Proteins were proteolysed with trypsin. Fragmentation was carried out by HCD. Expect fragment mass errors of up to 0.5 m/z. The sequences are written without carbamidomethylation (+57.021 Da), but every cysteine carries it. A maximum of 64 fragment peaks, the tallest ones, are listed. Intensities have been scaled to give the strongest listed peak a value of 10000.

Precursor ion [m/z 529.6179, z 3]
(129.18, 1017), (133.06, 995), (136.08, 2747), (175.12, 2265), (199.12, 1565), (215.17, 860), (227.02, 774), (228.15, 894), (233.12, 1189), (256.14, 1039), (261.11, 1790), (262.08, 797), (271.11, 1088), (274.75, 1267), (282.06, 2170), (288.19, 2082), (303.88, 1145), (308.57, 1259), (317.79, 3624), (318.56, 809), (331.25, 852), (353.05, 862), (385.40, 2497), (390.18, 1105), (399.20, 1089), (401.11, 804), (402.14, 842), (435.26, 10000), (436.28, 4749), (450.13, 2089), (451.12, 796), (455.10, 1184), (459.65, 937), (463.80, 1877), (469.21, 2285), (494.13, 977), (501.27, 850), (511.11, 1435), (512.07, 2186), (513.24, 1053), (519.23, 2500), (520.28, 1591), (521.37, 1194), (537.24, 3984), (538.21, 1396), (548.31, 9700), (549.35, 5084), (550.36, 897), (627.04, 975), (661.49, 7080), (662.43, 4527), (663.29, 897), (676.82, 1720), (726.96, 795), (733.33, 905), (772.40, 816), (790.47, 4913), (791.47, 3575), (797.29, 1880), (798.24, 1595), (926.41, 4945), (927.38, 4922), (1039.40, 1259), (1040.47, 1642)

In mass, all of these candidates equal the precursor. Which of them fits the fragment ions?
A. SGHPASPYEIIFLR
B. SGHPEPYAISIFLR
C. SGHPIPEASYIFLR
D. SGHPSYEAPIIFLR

A, SGHPASPYEIIFLR.

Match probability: 0.99
Fragment ions: {"175.12": "y1+", "288.19": "y2+", "435.26": "y3+", "548.31": "y4+", "274.75": "y4++", "661.49": "y5+", "331.25": "y5++", "790.47": "y6+", "282.06": "b3+", "450.13": "b5+", "537.24": "b6+", "317.79": "b7++", "797.29": "b8+", "399.20": "b8++", "926.41": "b9+", "463.80": "b9++", "1039.40": "b10+", "519.23": "b6-H2O+", "390.18": "b8-H2O++", "136.08": "Imm-Y", "451.12": "b5+ isotope", "538.21": "b6+ isotope"}